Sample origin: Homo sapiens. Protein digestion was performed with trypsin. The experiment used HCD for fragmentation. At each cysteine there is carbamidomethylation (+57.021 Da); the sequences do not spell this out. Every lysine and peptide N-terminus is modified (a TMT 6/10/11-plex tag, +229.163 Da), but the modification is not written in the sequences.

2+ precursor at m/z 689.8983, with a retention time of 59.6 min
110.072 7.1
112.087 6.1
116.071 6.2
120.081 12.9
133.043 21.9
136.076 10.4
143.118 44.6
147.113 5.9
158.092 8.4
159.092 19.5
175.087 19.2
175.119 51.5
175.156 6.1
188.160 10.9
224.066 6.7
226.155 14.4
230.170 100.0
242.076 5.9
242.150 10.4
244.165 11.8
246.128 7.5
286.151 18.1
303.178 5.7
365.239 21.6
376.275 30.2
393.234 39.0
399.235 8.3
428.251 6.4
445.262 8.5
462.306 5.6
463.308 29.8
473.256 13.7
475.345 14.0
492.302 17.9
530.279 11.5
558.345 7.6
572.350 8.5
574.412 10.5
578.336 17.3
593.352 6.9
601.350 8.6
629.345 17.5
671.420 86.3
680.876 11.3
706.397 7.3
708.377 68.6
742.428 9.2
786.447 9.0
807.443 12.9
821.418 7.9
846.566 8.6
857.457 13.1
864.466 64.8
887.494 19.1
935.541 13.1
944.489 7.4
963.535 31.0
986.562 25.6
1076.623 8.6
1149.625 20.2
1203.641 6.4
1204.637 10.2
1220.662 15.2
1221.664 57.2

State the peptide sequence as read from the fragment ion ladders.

Neutral precursor mass: 1377.782 Da, from m/z 689.8983 at charge 2+.

Reading from the C-terminal end, the y series starts at water plus a proton (19.018):
y1 175.119: +156.101 = R
y2 303.178: +128.059 = Q
y(n) 572.350: +269.172 = a gap consistent with L/I + R
y(n) 671.420: +99.070 = V
y(n) 786.447: +115.027 = D
y(n) 887.494: +101.047 = T
y(n) 986.562: +99.068 = V
MH+ minus the last y ion: 392.23 = Y with the terminal +229.16

Beginning at a proton (1.007), read the b ions from the N-terminus:
b1 393.234: +392.227 = Y with the terminal +229.16
b2 492.302: +99.068 = V
b3 593.352: +101.050 = T
b4 708.377: +115.025 = D
b5 807.443: +99.066 = V
b6 864.466: +57.023 = G
b7 963.535: +99.069 = V
b8 1076.623: +113.088 = L/I
Gap between the last b ion and the whole peptide (MH+, less water): 284.16 = a gap consistent with Q + R

The assignment is YVTDVGVLQR, and calculation gives its mass as 1377.782 Da. The masses do not tell L from I, so that choice is not read from the ladders.

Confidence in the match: almost certain, 99%
Explained peaks: 112.087 -> imm R-NH3 | 136.076 -> imm Y | 158.092 -> y1-NH3 | 175.119 -> y1 | 230.170 -> cleaved tag | 242.150 -> int LQ | 286.151 -> y2-NH3 | 303.178 -> y2 | 365.239 -> a1 | 393.234 -> b1 | 399.235 -> y3-NH3 | 492.302 -> b2 | 572.350 -> y5 | 593.352 -> b3 | 671.420 -> y6 | 708.377 -> b4 | 786.447 -> y7 | 807.443 -> b5 | 864.466 -> b6 | 887.494 -> y8 | 935.541 -> a7 | 963.535 -> b7 | 986.562 -> y9 | 1076.623 -> b8